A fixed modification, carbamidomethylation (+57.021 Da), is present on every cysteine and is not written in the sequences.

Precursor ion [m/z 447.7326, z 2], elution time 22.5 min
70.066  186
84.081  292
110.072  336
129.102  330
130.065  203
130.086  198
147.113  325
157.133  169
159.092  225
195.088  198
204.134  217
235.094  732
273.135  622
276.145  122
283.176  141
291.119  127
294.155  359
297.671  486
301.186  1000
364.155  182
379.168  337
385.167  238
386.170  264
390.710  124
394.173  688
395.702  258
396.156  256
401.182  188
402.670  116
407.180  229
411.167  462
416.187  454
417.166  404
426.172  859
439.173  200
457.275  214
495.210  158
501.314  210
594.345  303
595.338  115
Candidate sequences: {"NWHGVPGK": 0.99}
Elemental formula: C41H59N13O10 | Error: -0.2 ppm | Matched intensity: 42% | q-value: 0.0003 | Observed mass: 893.451 Da | Residues whose order the peaks leave open: none
Fragment annotation:
147.113	y1
204.134	y2
301.186	y3
457.275	y5
297.671	y6++
390.710	y7++
495.210	b4
129.102	y1-H2O
130.086	y1-NH3
283.176	y3-H2O
273.135	a2
294.155	int HGV
70.066	imm(P)
84.081	imm(K-NH3)
110.072	imm(H)
159.092	imm(W)

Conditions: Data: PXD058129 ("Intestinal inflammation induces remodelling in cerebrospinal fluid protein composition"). Source organism: Mus musculus. Sample details: material: cerebrospinal fluid; extract: ENRICH-iST bead enrichment. Proteins were cut into peptides with trypsin. Source instrument: Q Exactive.